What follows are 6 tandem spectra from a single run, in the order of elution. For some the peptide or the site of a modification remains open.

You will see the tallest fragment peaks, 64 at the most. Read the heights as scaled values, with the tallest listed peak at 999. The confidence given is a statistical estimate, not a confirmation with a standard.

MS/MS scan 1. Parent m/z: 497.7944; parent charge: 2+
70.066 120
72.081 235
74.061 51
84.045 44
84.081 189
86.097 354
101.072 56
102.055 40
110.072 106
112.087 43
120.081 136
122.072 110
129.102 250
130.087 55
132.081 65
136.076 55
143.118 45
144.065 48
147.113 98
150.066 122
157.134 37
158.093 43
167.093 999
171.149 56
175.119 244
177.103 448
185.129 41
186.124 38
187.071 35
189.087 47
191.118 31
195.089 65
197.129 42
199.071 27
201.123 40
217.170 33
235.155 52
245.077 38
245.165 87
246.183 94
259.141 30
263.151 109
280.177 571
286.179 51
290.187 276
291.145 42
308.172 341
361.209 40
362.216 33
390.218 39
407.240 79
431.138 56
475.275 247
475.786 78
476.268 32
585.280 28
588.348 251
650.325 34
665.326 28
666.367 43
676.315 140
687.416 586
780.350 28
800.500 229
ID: H(cam)LVLGAATR
ID confidence: 0.60
Could also be: (cam)-HLVLGAATR [0.30]
The doubt is over which residue is modified.
Protein match: PhzF family phenazine biosynthesis protein (OGH68_30175, A0ABY6IEA9); Position in protein: 169-177
Annotated peaks, taking the likeliest candidate:
72.081: imm(V)
74.061: imm(T)
86.097: imm(L/I)
110.072: imm(H)
112.087: imm(R-NH3)
158.093: y1-NH3
167.093: a1
175.119: y1
259.141: y2-NH3
280.177: a2
308.172: b2
407.240: b3
588.348: y6
687.416: y7
800.500: y8

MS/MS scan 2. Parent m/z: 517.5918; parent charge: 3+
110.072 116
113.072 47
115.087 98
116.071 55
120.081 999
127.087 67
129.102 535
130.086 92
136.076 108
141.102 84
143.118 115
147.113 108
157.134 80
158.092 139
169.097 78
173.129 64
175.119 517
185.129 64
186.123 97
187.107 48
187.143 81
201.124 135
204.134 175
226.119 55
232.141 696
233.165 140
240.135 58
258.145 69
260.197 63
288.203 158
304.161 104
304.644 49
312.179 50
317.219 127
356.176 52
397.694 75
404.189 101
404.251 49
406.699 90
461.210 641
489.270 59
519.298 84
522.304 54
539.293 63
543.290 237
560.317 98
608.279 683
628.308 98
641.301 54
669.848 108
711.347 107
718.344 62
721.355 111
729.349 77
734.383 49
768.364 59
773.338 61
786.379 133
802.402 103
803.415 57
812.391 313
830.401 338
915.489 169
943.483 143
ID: (cam)-VGREETTIFGGDGR
ID confidence: 0.40
Could also be: VGREE(cam)TTIFGGDGR [0.10]; VGRE(cam)ETTIFGGDGR [0.10]; another sequence or form [0.40]
The doubt is over which residue is modified.
Annotated peaks, taking the likeliest candidate:
120.081: imm(F)
129.102: a1
158.092: y1-NH3
175.119: y1
186.123: a2
232.141: y2
304.644: y6++
356.176: b6-H2O++
404.189: y4
406.699: b7-H2O++
461.210: y5
608.279: y6
628.308: b5
711.347: b6-H2O
729.349: b6
802.402: a7
812.391: b7-H2O
830.401: b7
915.489: a8
943.483: b8

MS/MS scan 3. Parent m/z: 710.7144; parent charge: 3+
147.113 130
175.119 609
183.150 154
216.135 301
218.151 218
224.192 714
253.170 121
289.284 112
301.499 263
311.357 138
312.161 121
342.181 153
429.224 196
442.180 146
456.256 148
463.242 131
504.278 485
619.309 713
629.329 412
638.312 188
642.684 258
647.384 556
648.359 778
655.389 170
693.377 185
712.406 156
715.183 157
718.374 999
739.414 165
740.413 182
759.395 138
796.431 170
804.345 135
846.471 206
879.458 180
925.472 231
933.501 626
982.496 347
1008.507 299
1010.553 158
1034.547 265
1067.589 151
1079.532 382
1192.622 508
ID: ADIRPGVTDGLTSKVDTVER isolated at M+1
ID confidence: 0.99
Mods: none; Theoretical neutral mass: 2128.1124 Da; Protein match: MTH1187 family thiamine-binding protein (OGH68_25240, A0ABY6IBT9); Position in protein: 74-93; Order not shown by the fragments: A1-D2, I3-R4, P5-D9, T17-E19
Annotated peaks:
175.119: y1
456.256: b4
463.242: b9++
504.278: y4
619.309: y5
648.359: y18+++
718.374: y6
846.471: y7
925.472: b9
933.501: y8
982.496: b10
1034.547: y9

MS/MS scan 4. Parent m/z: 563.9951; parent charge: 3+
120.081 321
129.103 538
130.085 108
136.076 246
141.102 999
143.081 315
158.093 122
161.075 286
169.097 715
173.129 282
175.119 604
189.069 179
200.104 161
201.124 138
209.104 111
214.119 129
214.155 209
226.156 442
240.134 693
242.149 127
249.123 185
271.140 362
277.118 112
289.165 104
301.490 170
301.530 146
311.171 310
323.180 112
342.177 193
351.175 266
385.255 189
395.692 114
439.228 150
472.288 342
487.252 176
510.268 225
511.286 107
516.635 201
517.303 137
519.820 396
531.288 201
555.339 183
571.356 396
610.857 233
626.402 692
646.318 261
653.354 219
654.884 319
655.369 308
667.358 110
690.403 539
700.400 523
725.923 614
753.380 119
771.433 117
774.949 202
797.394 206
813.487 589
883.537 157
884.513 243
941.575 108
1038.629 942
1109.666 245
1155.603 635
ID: AAPAAAQAPKLEVSPLR
ID confidence: 0.99
Mods: none; Theoretical neutral mass: 1688.9574 Da; Protein match: Dihydrolipoamide acetyltransferase component of pyruvate dehydrogenase complex (sucB, A0ABY6I6W8); Position in protein: 353-369; Order not shown by the fragments: A6-Q7, P15-L16
Annotated peaks:
141.102: int. AP-CO
143.081: b2
158.093: y1-NH3
169.097: int. AP
175.119: y1
200.104: int. AQ
214.119: int. AAA
226.156: int. PK
240.134: b3
271.140: int. AAQ
311.171: b4
342.177: int. AAAQ
385.255: y3
439.228: int. PAAAQ
472.288: y4
510.268: int. PAAAQA
516.635: y15+++
519.820: y9++
555.339: y10++
571.356: y5
610.857: y11-NH3++
653.354: b14++
654.884: y12++
690.403: y13++
700.400: y6
725.923: y14++
813.487: y7
941.575: y8
1038.629: y9
1109.666: y10

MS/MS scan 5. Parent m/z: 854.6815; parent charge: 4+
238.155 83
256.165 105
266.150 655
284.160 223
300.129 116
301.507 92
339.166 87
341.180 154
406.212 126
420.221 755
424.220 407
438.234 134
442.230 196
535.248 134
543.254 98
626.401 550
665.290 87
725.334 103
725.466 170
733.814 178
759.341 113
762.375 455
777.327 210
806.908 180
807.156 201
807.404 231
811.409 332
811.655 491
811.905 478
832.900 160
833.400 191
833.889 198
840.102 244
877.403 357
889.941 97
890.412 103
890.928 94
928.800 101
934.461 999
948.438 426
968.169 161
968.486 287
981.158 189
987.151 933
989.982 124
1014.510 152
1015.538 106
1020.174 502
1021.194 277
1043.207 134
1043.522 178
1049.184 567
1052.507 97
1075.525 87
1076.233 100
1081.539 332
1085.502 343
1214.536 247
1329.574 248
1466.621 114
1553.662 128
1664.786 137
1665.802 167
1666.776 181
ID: TAPSVGTPADLGRVDVVLLSHDEHADNLDTSGR isolated at M+1
ID confidence: 0.99
Mods: none; Theoretical neutral mass: 3413.6811 Da; Order not shown by the fragments: T1-A2, G6-T7, P8-D10, L11-V17, N27-L28, T30-R33
Annotated peaks:
266.150: int. PSV-H2O
284.160: int. PSV
339.166: b4-H2O
341.180: int. PSVG
420.221: y4
438.234: b5-H2O
442.230: int. PSVGT
535.248: y5
543.254: y10++
665.290: y12++
733.814: y13++
762.375: y7
777.327: y14++
811.409: y31++++
811.655: y31++++ isotope
811.905: y31++++ 2nd isotope
833.889: y15++
840.102: y23+++
877.403: y8
890.412: y16++
934.461: y26+++
948.438: y9
987.151: y28+++
1020.174: y29+++
1049.184: y30+++
1081.539: y31+++
1085.502: y10
1214.536: y11
1329.574: y12
1466.621: y13
1553.662: y14

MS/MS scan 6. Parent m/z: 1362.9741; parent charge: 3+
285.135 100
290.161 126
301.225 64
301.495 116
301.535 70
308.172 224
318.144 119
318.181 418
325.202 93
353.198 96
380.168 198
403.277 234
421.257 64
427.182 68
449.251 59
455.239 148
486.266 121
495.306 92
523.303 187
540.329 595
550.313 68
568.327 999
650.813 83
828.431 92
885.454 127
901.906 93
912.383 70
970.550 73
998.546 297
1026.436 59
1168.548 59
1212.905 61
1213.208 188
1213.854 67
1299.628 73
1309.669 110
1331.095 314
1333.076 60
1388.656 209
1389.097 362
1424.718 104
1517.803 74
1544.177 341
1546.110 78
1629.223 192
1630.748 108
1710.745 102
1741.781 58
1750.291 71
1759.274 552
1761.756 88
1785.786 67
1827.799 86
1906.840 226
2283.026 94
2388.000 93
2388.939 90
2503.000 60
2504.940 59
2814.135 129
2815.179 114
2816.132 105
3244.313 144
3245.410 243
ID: FIGIHPYGLPVDDSSTIFC(cam)YPNYENPANTC(cam)RPDVR isolated at M+2
ID confidence: 0.90
Mods: carbamidomethylation on C19 and carbamidomethylation on C30; Theoretical neutral mass: 4083.8884 Da; Order not shown by the fragments: F1-G3, P10-D12, S14-Y20, P21-E24, N25-R31, P32-R35
Annotated peaks:
308.172: int. GIH
318.144: int. PYG
318.181: b3
421.257: int. IGIH
427.182: int. PVDD
486.266: y4
540.329: a5
550.313: b5-H2O
568.327: b5
828.431: b7
885.454: b8
901.906: y15++
970.550: a9
998.546: b9
1168.548: y10-NH3
1299.628: y11
1309.669: b12
1331.095: y22++
1424.718: b13
1544.177: y26++
1629.223: y28++
1710.745: y29++
1750.291: y30-H2O++
1759.274: y30++
1785.786: y15-NH3
1827.799: y31++
2283.026: b20

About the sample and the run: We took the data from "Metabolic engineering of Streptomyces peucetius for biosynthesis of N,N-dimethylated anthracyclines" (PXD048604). Source species: Streptomyces peucetius subsp. caesius. The enzyme used for digestion was trypsin. Data were collected with HCD fragmentation on Q Exactive HF.